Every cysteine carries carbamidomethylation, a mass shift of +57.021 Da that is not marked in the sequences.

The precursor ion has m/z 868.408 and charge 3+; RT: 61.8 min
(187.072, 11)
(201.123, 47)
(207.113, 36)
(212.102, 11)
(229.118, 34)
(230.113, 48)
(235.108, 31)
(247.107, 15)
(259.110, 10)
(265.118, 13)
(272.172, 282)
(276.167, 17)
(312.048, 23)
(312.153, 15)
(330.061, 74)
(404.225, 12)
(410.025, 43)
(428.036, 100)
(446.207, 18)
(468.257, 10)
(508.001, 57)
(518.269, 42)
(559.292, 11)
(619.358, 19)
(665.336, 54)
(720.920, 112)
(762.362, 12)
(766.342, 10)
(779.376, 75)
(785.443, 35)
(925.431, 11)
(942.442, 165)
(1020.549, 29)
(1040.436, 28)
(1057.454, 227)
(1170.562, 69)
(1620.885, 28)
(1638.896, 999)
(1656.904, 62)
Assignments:
276.167 y2+
404.225 y3+
518.269 y4+
665.336 y5+
779.376 y6+
942.442 y7+
1170.562 y9+
235.108 b2+
762.362 y6-NH3+
1040.436 y8-NH3+
446.207 b4-H2O+
559.292 b5-H2O+
207.113 a2+
Suggested sequence: AYTQIYSGYGESLIDYNFNQTR
Conf.: very likely
Runners-up: -
Calculated mass: 2602.1976 Da; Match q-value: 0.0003; Observed mass: 2602.202 Da

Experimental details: Peptides were produced with trypsin as the protease.